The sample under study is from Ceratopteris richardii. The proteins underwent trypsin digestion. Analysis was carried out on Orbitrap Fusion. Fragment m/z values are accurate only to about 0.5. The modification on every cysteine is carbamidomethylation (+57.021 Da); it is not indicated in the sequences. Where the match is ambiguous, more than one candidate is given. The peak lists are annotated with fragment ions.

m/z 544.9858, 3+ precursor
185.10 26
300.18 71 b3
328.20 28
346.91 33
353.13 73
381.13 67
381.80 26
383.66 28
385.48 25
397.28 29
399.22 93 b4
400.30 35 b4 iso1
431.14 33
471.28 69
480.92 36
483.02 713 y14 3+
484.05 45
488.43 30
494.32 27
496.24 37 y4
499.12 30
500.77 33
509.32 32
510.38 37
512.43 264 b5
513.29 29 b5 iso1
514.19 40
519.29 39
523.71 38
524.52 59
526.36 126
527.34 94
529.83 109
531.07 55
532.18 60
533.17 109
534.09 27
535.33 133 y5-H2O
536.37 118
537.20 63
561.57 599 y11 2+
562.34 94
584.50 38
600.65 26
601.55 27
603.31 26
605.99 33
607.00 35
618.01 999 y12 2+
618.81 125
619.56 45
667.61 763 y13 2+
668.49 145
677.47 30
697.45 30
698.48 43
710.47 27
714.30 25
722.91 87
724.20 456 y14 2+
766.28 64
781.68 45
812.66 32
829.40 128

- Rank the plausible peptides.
  ADIVIPIATVSGLHAR
ID confidence: firm, 99%

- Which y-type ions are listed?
  y4, y11, y12, y13 and y14.